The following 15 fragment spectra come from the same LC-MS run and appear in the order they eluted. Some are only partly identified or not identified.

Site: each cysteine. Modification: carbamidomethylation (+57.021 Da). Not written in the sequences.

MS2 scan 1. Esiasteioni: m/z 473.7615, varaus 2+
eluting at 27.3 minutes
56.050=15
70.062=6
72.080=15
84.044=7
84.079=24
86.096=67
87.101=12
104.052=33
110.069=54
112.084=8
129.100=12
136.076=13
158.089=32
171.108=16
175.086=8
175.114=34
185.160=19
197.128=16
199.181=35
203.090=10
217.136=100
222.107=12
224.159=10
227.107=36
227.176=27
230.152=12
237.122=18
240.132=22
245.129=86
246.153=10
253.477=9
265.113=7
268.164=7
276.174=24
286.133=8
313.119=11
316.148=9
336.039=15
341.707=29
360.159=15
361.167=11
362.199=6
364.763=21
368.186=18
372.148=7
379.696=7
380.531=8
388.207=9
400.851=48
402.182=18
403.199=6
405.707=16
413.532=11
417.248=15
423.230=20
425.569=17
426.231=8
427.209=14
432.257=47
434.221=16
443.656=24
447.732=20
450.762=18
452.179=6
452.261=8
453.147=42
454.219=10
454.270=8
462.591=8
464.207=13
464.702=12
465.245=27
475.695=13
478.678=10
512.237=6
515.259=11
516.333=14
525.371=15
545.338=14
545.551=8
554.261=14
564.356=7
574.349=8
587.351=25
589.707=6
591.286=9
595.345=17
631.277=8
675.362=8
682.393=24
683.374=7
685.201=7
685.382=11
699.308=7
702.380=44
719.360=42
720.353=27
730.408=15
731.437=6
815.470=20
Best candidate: MLDAVK[+43.0058]AR (0.65)
Identified fragments: 72.080 = immonium V, 86.096 = immonium L/I, 87.101 = immonium L/I isotope, 104.052 = immonium M, 158.089 = y1-NH3, 175.114 = y1, 217.136 = a2, 245.129 = b2, 246.153 = y2, 360.159 = b3, 417.248 = y3, 465.245 = p-NH3^2+, 516.333 = y4, 587.351 = y5, 702.380 = y6, 815.470 = y7

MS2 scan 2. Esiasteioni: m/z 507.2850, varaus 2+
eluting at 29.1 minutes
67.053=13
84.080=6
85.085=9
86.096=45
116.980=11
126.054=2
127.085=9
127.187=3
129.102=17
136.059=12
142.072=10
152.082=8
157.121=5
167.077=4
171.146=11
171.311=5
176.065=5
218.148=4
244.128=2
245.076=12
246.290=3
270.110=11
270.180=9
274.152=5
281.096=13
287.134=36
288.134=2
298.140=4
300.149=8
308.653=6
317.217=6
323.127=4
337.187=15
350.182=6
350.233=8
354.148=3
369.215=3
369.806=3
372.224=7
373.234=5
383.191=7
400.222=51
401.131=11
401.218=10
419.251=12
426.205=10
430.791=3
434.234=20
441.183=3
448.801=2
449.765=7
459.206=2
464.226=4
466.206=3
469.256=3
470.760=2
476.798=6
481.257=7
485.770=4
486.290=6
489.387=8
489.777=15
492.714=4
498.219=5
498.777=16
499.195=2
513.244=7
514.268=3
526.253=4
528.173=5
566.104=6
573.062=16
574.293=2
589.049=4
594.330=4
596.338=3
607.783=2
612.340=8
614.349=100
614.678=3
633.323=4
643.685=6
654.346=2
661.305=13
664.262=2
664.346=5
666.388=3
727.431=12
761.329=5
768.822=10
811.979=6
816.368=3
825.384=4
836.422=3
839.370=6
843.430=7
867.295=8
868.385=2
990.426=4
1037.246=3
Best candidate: DK[+43.0058]IPAEVAK (0.85)
Identified fragments: 84.080 = immonium K-NH3, 86.096 = immonium L/I, 129.102 = y1-H2O, 218.148 = y2, 270.110 = b2-NH3, 287.134 = b2, 298.140 = int PAE, 317.217 = y3, 372.224 = a3, 383.191 = b3-NH3, 400.222 = b3, 434.234 = b8^2+, 449.765 = y8^2+, 498.777 = p-NH3^2+, 596.338 = y6-H2O, 614.349 = y6, 727.431 = y7

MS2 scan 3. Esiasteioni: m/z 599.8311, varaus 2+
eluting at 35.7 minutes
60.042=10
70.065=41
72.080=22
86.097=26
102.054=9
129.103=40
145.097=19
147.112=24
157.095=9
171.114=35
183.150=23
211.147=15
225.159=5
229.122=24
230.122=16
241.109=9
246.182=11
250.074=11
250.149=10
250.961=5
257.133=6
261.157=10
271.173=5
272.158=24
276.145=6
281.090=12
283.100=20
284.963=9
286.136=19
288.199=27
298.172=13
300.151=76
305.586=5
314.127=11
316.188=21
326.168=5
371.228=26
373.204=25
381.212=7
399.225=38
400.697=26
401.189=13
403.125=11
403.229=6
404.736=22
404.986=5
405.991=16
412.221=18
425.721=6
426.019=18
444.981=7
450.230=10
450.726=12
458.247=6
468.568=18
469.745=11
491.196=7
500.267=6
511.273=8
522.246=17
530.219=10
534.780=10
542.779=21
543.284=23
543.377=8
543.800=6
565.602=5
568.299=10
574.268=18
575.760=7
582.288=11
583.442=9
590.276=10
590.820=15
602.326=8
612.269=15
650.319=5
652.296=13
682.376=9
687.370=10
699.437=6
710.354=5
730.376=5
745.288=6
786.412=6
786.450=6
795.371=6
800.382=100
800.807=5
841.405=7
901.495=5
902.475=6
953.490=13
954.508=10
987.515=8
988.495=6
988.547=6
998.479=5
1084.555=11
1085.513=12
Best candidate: LPSNVLNSPEK via the M+1 peak (0.60)
Identified fragments: 70.065 = immonium P, 72.080 = immonium V, 86.097 = immonium L/I, 102.054 = immonium E, 129.103 = y1-H2O, 147.112 = y1, 183.150 = a2, 211.147 = b2, 298.172 = b3, 373.204 = y3, 412.221 = b4, 542.779 = y10^2+, 543.284 = y10^2+ isotope, 590.820 = p-NH3^2+, 687.370 = y6, 786.450 = y7, 987.515 = y9, 1084.555 = y10

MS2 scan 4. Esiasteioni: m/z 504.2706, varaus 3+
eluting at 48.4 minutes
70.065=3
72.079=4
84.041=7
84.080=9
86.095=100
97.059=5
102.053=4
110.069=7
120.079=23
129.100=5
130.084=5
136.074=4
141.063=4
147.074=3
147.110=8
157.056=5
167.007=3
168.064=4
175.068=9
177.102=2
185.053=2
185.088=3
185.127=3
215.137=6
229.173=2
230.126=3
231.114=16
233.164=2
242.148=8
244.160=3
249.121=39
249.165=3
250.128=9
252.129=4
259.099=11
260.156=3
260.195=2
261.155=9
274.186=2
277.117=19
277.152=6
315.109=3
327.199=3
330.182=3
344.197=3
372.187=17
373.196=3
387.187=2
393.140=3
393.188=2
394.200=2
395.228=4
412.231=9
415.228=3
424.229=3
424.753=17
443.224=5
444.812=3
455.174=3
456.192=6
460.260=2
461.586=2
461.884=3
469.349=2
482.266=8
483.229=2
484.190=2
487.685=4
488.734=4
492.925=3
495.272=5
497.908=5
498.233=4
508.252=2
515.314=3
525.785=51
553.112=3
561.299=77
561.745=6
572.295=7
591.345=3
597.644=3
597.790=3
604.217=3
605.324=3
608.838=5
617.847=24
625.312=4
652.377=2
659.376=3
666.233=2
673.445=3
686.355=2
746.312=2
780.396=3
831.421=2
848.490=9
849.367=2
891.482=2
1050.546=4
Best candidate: EFIASDPVHGPTLK (0.99)
Identified fragments: 70.065 = immonium P, 72.079 = immonium V, 84.080 = immonium K-NH3, 86.095 = immonium L/I, 102.053 = a1, 110.069 = immonium H, 120.079 = immonium F, 130.084 = y1-NH3, 185.127 = int IA, 215.137 = int TL, 249.121 = a2, 260.195 = y2, 277.117 = b2, 372.187 = b3-H2O, 387.187 = int IASD, 393.188 = int HGPT, 412.231 = y12^3+, 424.753 = y8^2+, 443.224 = b4-H2O, 482.266 = y9^2+, 515.314 = y5, 525.785 = y10^2+, 561.299 = y11^2+, 608.838 = y12-H2O^2+, 617.847 = y12^2+, 652.377 = y6, 848.490 = y8, 1050.546 = y10

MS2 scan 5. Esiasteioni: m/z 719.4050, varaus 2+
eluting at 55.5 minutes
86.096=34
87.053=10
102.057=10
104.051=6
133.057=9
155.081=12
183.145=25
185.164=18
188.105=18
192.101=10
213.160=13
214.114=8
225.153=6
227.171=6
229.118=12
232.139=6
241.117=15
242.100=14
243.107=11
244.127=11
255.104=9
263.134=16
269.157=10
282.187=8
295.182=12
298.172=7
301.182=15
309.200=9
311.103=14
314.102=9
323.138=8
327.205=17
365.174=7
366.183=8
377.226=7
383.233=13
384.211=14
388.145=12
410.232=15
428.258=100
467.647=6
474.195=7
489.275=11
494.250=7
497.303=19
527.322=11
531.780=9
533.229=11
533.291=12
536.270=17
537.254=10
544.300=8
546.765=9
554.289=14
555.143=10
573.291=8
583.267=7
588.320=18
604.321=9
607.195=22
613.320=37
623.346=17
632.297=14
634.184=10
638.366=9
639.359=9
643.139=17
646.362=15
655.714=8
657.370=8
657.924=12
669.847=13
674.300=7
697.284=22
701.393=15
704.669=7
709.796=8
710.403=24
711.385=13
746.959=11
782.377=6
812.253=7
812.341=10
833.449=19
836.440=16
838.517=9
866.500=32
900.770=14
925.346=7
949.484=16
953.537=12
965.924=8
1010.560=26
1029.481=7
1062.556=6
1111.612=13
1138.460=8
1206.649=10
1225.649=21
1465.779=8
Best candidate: VLNTGSPIT[+27.9949]VPVGR (0.75); or VLNTGS[+27.9949]PITVPVGR (0.10)
Identified fragments (top candidate): 86.096 = immonium L/I, 185.164 = a2, 213.160 = b2, 232.139 = y2, 327.205 = b3, 410.232 = b4-H2O, 428.258 = b4, 527.322 = y5, 554.289 = b6-H2O, 604.321 = y12-H2O^2+, 613.320 = y12^2+, 638.366 = y6-H2O, 639.359 = y6-NH3, 710.403 = p-H2O^2+, 866.500 = y8, 953.537 = y9, 1010.560 = b10, 1111.612 = y11, 1206.649 = b12, 1225.649 = y12

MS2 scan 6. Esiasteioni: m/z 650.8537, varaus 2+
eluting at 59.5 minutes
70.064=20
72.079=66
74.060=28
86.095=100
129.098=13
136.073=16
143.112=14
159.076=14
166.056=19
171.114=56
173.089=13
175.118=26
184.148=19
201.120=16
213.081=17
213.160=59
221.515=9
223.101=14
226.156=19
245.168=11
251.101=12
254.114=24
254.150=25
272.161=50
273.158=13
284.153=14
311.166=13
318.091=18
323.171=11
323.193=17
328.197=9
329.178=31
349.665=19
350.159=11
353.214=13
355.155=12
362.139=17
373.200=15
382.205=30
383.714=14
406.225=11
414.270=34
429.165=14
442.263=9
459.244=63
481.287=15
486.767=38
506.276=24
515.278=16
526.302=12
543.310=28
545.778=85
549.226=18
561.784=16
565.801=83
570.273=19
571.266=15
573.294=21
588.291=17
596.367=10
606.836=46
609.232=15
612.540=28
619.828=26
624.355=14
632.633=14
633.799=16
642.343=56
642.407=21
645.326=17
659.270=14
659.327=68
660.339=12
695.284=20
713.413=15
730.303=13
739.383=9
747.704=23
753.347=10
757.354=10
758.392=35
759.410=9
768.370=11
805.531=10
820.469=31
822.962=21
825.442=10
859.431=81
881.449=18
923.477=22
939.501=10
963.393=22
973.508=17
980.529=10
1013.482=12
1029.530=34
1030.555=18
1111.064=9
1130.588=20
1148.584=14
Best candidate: GLTGLTVAEHFR (0.99)
Identified fragments: 72.079 = immonium V, 74.060 = immonium T, 86.095 = immonium L/I, 159.076 = int TG, 171.114 = b2, 175.118 = y1, 254.150 = b3-H2O, 272.161 = b3, 311.166 = b4-H2O, 329.178 = b4, 414.270 = a5, 442.263 = b5, 459.244 = y3, 486.767 = y8^2+, 506.276 = y9-H2O^2+, 515.278 = y9^2+, 543.310 = b6, 565.801 = y10^2+, 570.273 = y4-H2O, 571.266 = y4-NH3, 588.291 = y4, 642.343 = p-NH3^2+, 659.327 = y5, 713.413 = b8, 758.392 = y6, 859.431 = y7, 1029.530 = y9, 1130.588 = y10

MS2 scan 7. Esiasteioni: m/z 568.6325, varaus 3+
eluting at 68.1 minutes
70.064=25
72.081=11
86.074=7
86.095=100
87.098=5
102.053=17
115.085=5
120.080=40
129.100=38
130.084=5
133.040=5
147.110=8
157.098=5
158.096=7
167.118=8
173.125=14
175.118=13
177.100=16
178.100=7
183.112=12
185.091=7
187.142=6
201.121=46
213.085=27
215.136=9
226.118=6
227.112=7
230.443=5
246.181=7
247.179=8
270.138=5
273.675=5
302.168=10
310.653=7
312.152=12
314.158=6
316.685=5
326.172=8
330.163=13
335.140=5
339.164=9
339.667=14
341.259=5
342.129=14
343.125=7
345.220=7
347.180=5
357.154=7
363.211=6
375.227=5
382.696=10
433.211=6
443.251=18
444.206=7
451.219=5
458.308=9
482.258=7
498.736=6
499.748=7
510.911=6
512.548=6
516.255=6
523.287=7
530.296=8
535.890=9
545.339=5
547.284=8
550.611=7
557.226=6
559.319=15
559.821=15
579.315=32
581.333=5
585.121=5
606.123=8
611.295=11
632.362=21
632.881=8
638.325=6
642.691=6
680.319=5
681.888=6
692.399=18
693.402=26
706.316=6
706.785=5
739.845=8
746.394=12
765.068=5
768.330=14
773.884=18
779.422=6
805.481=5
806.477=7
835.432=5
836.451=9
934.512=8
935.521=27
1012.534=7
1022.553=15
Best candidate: GVPDLPQCGFSSLAVR via the M+1 peak (0.90)
Identified fragments: 70.064 = immonium P, 72.081 = immonium V, 86.095 = immonium L/I, 87.098 = immonium L/I isotope, 120.080 = immonium F, 129.100 = a2, 157.098 = b2, 175.118 = y1, 312.152 = int VPD, 316.685 = y6^2+, 326.172 = int PDL, 345.220 = y3, 458.308 = y4, 482.258 = b5, 516.255 = y14^3+, 545.339 = y5, 579.315 = b6, 611.295 = y11^2+, 632.362 = y6, 773.884 = y14^2+, 779.422 = y7, 836.451 = y8

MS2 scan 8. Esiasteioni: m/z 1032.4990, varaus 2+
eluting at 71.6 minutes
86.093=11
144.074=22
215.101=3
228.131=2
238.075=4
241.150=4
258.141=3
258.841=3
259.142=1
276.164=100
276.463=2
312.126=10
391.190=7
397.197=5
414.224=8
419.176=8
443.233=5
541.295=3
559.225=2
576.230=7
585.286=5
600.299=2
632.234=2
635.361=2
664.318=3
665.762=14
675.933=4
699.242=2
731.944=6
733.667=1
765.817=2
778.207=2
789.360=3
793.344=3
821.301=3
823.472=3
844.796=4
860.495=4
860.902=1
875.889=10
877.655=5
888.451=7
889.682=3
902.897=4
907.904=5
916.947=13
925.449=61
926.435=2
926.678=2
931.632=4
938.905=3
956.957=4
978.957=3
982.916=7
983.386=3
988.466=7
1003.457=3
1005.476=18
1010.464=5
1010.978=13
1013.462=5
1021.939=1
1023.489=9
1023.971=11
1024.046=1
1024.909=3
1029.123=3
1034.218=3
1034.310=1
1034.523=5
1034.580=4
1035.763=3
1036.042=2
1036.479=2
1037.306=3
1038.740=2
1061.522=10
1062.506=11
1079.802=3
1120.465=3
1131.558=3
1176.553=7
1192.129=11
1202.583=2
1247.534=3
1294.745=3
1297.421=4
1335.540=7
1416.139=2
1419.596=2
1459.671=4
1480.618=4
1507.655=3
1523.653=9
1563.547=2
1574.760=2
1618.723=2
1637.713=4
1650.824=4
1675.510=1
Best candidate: no confident match

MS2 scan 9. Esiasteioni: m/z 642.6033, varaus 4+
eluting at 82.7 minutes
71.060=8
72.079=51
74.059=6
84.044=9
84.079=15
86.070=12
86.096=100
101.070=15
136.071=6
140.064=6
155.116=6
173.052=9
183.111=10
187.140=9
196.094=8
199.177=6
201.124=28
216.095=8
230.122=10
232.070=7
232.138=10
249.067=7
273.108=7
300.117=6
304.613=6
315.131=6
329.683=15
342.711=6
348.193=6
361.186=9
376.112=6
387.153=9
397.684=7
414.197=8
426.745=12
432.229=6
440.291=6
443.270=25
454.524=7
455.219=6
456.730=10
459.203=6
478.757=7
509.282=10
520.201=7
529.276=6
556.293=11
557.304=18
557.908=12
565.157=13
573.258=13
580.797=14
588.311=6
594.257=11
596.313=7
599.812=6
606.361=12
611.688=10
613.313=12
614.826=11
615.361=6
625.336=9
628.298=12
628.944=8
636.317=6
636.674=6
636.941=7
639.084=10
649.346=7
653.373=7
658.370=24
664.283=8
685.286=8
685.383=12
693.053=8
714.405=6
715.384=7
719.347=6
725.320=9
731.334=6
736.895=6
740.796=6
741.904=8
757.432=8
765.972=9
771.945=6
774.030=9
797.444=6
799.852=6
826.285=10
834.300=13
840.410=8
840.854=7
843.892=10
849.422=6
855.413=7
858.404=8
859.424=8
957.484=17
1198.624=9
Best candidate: LTSEIGEQVQIVGDDLLVTNPK[+43.0058]R (0.40)
Identified fragments: 72.079 = immonium V, 74.059 = immonium T, 84.044 = immonium E-H2O, 86.096 = immonium L/I, 101.070 = immonium Q, 187.140 = a2, 315.131 = int GEQ, 329.683 = y5^2+, 414.197 = int GEQV, 426.745 = y7-H2O^2+, 443.270 = y3, 557.304 = y4, 658.370 = y5, 685.383 = y12^2+, 741.904 = y13^2+, 757.432 = y6, 797.444 = y14-NH3^2+, 840.410 = b8-H2O, 858.404 = b8, 957.484 = b9, 1198.624 = b11

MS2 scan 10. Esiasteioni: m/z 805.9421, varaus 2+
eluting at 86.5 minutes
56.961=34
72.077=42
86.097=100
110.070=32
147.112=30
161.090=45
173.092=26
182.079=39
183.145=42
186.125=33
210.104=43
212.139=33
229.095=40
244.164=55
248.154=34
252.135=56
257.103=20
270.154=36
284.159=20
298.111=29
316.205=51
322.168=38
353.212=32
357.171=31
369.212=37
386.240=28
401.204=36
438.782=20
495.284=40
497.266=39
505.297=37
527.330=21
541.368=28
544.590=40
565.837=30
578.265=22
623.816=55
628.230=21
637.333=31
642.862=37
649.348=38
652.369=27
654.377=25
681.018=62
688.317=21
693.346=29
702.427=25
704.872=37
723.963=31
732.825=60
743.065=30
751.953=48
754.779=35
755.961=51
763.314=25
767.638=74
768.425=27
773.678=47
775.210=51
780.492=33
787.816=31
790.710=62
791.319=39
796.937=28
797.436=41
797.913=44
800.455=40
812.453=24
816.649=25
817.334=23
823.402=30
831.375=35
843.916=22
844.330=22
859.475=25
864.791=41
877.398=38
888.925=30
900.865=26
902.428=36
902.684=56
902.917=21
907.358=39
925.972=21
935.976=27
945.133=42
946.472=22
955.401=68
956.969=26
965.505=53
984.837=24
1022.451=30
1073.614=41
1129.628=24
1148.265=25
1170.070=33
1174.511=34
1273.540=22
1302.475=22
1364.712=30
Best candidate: unidentified

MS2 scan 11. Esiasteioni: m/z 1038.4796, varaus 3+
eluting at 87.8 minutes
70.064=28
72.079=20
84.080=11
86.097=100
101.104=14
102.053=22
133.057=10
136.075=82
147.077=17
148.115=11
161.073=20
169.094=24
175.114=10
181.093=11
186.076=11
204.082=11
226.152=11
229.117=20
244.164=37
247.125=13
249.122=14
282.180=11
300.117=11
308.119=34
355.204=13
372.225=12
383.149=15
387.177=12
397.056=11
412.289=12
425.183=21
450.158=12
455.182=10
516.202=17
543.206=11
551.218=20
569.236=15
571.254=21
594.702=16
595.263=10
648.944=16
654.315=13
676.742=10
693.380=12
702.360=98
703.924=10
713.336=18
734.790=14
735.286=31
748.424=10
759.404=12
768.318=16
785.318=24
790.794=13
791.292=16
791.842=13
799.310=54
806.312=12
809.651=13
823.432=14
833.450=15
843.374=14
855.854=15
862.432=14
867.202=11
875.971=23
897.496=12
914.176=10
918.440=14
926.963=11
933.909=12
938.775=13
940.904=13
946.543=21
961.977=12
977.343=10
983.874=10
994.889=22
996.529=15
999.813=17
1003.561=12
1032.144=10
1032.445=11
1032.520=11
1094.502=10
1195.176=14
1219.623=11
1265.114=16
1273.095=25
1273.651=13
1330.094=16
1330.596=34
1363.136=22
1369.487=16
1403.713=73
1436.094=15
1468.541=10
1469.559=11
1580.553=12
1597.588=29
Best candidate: SGYFNPEMEEYVEIPSDTGITFNVQPK with a sodium ion in place of a proton (+21.982 Da); the site is not settled (0.90)
Identified fragments: 70.064 = immonium P, 72.079 = immonium V, 84.080 = immonium K-NH3, 86.097 = immonium L/I, 136.075 = immonium Y, 226.152 = y2-H2O, 229.117 = int VE, 244.164 = y2, 249.122 = int TF, 300.117 = int PSD, 308.119 = b3, 355.204 = y3-NH3, 372.225 = y3, 425.183 = int YFN, 551.218 = b5-H2O, 569.236 = b5, 702.360 = y13^2+, 799.310 = b7-H2O, 823.432 = y15^2+, 833.450 = y7, 946.543 = y8, 1003.561 = y9, 1219.623 = y11, 1273.095 = y22^2+, 1330.094 = y23^2+, 1330.596 = y23^2+ isotope, 1369.487 = b11, 1403.713 = y13, 1597.588 = b13

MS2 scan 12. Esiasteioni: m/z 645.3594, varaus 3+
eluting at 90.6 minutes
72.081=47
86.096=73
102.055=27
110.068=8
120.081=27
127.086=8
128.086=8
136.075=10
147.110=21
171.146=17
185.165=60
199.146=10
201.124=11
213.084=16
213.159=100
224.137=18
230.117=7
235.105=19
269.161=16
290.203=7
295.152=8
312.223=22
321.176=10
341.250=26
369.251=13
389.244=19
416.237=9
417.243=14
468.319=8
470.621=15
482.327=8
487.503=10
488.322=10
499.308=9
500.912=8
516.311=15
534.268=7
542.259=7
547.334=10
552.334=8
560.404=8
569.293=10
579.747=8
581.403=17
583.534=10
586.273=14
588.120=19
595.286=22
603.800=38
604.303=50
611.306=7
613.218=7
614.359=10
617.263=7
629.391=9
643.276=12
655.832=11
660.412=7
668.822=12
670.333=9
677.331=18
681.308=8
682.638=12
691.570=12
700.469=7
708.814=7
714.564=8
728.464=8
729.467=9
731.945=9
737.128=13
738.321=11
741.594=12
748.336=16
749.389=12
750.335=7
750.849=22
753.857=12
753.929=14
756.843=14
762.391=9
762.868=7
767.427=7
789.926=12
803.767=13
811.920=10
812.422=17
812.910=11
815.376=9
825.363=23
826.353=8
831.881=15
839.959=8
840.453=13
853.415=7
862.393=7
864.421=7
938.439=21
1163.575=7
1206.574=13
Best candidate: IVVVGIFPK[+43.0058]LSGEEFEK (0.85)
Identified fragments: 72.081 = immonium V, 86.096 = immonium L/I, 102.055 = immonium E, 120.081 = immonium F, 147.110 = y1, 185.165 = a2, 213.159 = b2, 312.223 = b3, 369.251 = int VVGI, 468.319 = b5, 581.403 = b6, 595.286 = y10-NH3^2+, 603.800 = y10^2+, 604.303 = y10^2+ isotope, 668.822 = y11-NH3^2+, 677.331 = y11^2+, 681.308 = y5, 700.469 = a7, 728.464 = b7, 738.321 = y6, 762.391 = y13^2+, 811.920 = y14^2+, 812.422 = y14^2+ isotope, 825.363 = y7, 938.439 = y8, 1206.574 = y10

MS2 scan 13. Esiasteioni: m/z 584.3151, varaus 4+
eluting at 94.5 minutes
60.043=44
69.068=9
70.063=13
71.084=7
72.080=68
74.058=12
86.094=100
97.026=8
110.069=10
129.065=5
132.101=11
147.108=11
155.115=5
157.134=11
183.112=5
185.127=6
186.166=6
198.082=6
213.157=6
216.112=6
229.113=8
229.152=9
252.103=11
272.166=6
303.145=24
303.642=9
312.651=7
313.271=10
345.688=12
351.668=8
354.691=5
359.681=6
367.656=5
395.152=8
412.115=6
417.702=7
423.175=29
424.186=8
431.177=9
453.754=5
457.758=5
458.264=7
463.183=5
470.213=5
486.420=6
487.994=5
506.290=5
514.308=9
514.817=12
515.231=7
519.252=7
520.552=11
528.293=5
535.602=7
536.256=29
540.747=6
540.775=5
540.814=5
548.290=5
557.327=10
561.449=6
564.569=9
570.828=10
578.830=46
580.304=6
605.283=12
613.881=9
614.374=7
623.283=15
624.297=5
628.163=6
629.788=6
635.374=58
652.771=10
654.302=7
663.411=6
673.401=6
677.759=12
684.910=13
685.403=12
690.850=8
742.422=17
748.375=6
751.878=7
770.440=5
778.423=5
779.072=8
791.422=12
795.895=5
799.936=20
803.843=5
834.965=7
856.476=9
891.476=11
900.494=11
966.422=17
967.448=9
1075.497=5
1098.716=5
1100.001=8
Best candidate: HNGNISLDDVIEIAK[+43.0058]IMRPR (0.30)
Identified fragments: 70.063 = immonium P, 72.080 = immonium V, 86.094 = immonium L/I, 110.069 = immonium H, 157.134 = int IA-CO, 185.127 = int IA, 213.157 = int VI, 303.145 = b6-H2O^2+, 359.681 = b7-H2O^2+, 423.175 = b4, 431.177 = int SLDD, 514.308 = y8^2+, 536.256 = b5, 578.830 = y9^2+, 605.283 = b6-H2O, 623.283 = b6, 635.374 = y10^2+, 654.302 = b12^2+, 684.910 = y11^2+, 742.422 = y12^2+, 791.422 = y13-NH3^2+, 799.936 = y13^2+, 856.476 = y14^2+, 891.476 = y15-NH3^2+, 966.422 = b9

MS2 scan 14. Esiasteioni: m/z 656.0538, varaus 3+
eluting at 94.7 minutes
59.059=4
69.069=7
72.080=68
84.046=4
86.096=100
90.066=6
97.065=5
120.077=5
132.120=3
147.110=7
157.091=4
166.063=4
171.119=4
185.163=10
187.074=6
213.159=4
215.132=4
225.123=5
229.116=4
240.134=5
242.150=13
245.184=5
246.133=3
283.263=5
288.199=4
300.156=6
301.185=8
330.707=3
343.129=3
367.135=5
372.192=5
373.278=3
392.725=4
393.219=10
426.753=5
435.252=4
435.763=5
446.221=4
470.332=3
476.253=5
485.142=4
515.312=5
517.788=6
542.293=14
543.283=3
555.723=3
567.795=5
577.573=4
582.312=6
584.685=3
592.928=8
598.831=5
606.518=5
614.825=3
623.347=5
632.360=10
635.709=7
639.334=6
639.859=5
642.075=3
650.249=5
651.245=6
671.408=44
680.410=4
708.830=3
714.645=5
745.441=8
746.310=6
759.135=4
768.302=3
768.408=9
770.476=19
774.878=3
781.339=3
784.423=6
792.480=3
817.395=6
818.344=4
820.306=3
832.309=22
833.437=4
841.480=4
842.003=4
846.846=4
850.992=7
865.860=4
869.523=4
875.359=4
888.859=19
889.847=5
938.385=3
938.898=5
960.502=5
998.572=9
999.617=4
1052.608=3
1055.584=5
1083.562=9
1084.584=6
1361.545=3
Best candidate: LQTGVNK[+43.0058]LADLVGVTLGPK (0.75)
Identified fragments: 72.080 = immonium V, 86.096 = immonium L/I, 147.110 = y1, 185.163 = int LV-CO, 213.159 = int LV, 225.123 = b2-NH3, 229.116 = int DL, 242.150 = b2, 300.156 = int LAD, 301.185 = y3, 392.725 = b7^2+, 515.312 = y5, 542.293 = b10^2+, 598.831 = b11^2+, 639.859 = b12-NH3^2+, 671.408 = y7, 768.408 = b15-NH3^2+, 770.476 = y8, 784.423 = b7, 998.572 = y10, 1052.608 = y11-NH3, 1055.584 = a10, 1083.562 = b10

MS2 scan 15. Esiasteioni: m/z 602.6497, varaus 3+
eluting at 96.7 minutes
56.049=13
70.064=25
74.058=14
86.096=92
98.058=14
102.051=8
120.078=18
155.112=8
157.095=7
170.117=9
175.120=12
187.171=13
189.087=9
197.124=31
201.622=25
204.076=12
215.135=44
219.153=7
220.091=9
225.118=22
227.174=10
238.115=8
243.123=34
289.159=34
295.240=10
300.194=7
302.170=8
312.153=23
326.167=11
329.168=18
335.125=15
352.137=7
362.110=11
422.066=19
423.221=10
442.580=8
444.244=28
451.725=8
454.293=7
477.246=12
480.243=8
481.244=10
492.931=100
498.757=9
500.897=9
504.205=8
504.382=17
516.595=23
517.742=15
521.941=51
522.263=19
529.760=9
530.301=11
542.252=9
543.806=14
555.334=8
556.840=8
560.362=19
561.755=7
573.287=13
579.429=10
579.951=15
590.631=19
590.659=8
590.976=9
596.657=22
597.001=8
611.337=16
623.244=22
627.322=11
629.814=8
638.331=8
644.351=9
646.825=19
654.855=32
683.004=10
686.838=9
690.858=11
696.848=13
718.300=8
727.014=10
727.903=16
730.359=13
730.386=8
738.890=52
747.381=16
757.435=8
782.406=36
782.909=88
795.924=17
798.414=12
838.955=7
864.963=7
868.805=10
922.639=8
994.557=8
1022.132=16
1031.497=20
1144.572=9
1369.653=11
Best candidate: ELSPASLLSELNQIGGR, carrying a sodium ion in place of a proton (+21.982 Da) at an undetermined site (0.90)
Identified fragments: 70.064 = immonium P, 86.096 = immonium L/I, 175.120 = y1, 215.135 = a2, 289.159 = y3, 302.170 = a3, 312.153 = b3-H2O, 480.243 = b5-H2O, 492.931 = y14^3+, 521.941 = y15^3+, 530.301 = y5, 596.657 = p-H2O^3+, 611.337 = y11^2+, 627.322 = y6-NH3, 644.351 = y6, 654.855 = y12^2+, 730.386 = y14-NH3^2+, 738.890 = y14^2+, 757.435 = y7, 782.406 = y15^2+, 838.955 = y16^2+, 1031.497 = b10-H2O, 1144.572 = b11-H2O

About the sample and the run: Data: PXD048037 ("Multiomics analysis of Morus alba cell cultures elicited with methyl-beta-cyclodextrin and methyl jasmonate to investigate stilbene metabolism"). Derived from Morus alba. Sample conditions: material: suspension culture cells; extract: total protein, phenol extraction, tryptic digest. Cleavage enzyme: trypsin. Run on 6550 iFunnel Q-TOF LC/MS, fragmented with CID.